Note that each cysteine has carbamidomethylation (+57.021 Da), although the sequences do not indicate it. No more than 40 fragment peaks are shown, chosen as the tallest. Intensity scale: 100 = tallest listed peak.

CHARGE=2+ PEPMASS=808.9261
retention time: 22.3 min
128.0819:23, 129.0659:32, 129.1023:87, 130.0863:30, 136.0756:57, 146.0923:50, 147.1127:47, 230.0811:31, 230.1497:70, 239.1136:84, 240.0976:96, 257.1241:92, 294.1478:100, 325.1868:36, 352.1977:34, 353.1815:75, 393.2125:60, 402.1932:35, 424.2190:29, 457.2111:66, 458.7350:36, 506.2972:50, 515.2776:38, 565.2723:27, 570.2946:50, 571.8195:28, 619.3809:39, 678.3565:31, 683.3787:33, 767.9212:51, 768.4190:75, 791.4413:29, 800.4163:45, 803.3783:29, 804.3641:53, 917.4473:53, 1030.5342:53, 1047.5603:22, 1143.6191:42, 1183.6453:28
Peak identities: 129.1023 y1-H2O, 130.0863 y1-NH3, 136.0756 imm. Y, 147.1127 y1, 230.1497 y2-CH4SO, 239.1136 b2-H2O, 240.0976 b2-NH3, 257.1241 b2, 294.1478 y2, 352.1977 b3-H2O, 353.1815 b3-NH3, 393.2125 y3-CH4SO, 402.1932 b7-H2O++, 424.2190 b4-NH3, 457.2111 y3, 458.7350 b8-H2O++, 506.2972 y4-CH4SO, 515.2776 b9-H2O++, 571.8195 b10-H2O++, 619.3809 y5-CH4SO, 683.3787 y5, 800.4163 parent-NH3++, 803.3783 b7-H2O, 804.3641 b7-NH3, 917.4473 b8-NH3, 1030.5342 b9-NH3, 1047.5603 b9, 1143.6191 b10-NH3, 1183.6453 y10-CH4SO
Leading candidate: QQIAENHIILYM[Oxidation]K [0.99]
Modified residues: oxidation on M12
Molecular formula: C72H117N19O21S
Calculated monoisotopic mass: 1615.8392 Da
Mass error: -1.0 ppm
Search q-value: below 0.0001
Source protein: Glutaredoxin (VSAL_I1859, B6ENQ0)
Species: Aliivibrio salmonicida
Residues the ladder does not order: I3-I8

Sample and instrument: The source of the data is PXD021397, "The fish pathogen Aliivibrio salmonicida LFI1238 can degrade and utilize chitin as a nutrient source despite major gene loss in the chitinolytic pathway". The biological material was derived from Aliivibrio salmonicida LFI1238. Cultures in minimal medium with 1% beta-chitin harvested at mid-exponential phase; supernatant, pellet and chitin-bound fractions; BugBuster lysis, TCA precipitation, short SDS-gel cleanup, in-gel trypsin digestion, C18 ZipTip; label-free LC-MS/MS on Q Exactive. Recorded for this sample: strain: LFI1238; medium: minimal medium with 1% beta-chitin as sole carbon source; time: mid-exponential phase. The enzyme used for digestion was trypsin. Peptides were fragmented with HCD and the spectra were recorded on Q Exactive.